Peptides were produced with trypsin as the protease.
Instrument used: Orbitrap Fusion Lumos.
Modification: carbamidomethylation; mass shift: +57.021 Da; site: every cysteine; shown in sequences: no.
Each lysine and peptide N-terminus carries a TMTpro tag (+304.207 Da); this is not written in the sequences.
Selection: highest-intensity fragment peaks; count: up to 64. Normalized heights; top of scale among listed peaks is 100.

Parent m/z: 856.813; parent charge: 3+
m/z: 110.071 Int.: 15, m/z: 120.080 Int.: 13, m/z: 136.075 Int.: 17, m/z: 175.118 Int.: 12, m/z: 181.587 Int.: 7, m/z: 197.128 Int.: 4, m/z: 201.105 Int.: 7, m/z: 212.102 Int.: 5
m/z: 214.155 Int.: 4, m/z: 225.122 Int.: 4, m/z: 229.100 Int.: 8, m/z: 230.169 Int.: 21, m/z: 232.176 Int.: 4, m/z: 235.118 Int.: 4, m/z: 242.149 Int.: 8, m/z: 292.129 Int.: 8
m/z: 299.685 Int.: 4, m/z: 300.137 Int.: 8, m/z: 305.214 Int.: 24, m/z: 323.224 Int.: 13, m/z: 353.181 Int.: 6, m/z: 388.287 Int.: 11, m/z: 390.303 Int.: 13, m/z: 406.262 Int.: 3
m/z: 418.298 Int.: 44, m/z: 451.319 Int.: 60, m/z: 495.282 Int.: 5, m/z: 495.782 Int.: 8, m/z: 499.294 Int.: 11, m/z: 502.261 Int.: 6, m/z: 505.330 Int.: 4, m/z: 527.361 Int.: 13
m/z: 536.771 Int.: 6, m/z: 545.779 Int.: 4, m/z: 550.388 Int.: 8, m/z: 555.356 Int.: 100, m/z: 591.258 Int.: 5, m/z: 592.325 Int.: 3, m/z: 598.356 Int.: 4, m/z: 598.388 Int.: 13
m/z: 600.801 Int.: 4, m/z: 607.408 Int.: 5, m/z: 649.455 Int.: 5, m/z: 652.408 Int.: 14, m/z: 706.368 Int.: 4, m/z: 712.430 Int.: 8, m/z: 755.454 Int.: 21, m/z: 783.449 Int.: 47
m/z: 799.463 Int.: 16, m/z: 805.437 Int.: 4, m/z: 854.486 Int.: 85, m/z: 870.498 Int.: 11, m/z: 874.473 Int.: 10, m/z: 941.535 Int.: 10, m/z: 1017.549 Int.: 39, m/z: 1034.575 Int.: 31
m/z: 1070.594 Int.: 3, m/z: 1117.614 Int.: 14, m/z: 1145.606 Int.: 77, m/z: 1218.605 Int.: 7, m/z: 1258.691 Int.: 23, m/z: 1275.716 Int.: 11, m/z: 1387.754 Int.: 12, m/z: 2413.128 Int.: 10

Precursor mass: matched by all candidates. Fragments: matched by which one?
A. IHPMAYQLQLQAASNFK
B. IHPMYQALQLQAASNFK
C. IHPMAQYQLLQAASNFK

A, that is, IHPMAYQLQLQAASNFK. In terms of matched b and y ions, the counts are 14 for A, 12 for B and 12 for C.

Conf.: 0.99
Identified fragments: 110.07 -> immonium H | 120.08 -> immonium F | 136.08 -> immonium Y | 201.11 -> PM-CO internal | 214.16 -> QL-CO internal | 229.10 -> PM internal | 235.12 -> HP internal | 242.15 -> QL internal | 292.13 -> YQ internal | 300.14 -> PMA internal | 305.21 -> tag ion | 390.30 -> a1 | 418.30 -> b1 | 451.32 -> y1 | 527.36 -> a2 | 555.36 -> b2 | 591.26 -> PMAYQ internal | 598.39 -> y2 | 652.41 -> b3 | 712.43 -> y3 | 755.45 -> a4 | 783.45 -> b4 | 799.46 -> y4 | 805.44 -> b11-H2O²⁺ | 854.49 -> b5 | 870.50 -> y5 | 941.54 -> y6 | 1017.55 -> b6 | 1117.61 -> a7 | 1145.61 -> b7 | 1258.69 -> b8